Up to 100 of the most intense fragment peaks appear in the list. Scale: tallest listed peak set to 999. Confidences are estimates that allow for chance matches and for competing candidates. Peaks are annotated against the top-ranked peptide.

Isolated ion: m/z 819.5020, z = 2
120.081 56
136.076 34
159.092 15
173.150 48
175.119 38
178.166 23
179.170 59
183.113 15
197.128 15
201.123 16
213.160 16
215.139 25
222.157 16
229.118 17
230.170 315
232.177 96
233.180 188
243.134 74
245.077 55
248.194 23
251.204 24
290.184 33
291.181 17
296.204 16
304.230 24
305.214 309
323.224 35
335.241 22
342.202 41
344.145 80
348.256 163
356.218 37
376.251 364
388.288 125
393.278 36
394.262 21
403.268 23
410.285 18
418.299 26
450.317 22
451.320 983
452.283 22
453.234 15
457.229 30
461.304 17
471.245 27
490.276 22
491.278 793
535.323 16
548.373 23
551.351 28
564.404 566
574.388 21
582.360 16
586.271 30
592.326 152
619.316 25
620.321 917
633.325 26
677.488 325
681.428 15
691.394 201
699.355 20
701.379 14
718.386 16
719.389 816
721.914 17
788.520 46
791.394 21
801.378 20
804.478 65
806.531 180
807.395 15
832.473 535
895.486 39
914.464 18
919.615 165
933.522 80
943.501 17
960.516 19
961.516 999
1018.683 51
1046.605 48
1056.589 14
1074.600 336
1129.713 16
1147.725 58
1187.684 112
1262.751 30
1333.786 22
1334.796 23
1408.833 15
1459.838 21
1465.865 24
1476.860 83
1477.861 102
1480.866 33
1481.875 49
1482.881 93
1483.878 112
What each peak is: 451.320 = y1 +K[TMTpro], 564.404 = y2 +L, 677.488 = y3 +I, 806.531 = y4 +E, 919.615 = y5 +L, 1018.683 = y6 +V, 1147.725 = y7 +E, 1262.751 = y8 +D, 376.251 = b1 +[TMTpro]-A, 491.278 = b2 +D, 620.321 = b3 +E, 719.389 = b4 +V, 832.473 = b5 +L, 961.516 = b6 +E, 1074.600 = b7 +I, 1187.684 = b8 +L, 788.520 = y4-H2O, 1129.713 = y7-H2O, 701.379 = b4-H2O, 943.501 = b6-H2O, 1056.589 = b7-H2O, 348.256 = a1, 592.326 = a3, 691.394 = a4, 804.478 = a5, 933.522 = a6, 1046.605 = a7, 201.123 = internal EV-CO, 213.160 = internal VL, 215.139 = internal LE-CO, 229.118 = internal EV, 243.134 = internal LE, 245.077 = internal DE, 342.202 = internal EVL, 344.145 = internal DEV, 356.218 = internal LEI, 457.229 = internal DEVL, 471.245 = internal EVLE, 305.214 = cleaved tag
Proposed peptide: [TMTpro]-ADEVLEILK[TMTpro] 99%
PTMs: a TMTpro tag on the N-terminus and a TMTpro tag on K9; Formula: C62[13C]14H130N12[15N]4O22; Calculated mass: 1636.9897 Da; Mass error: -0.1 ppm; Bonds covered: 8 of 8; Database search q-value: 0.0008; Residues the ladder does not order: none

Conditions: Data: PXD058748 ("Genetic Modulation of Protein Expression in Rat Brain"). Source species: Rattus norvegicus. Proteolytic enzyme: trypsin. Instrument = Orbitrap Fusion; fragmentation = HCD.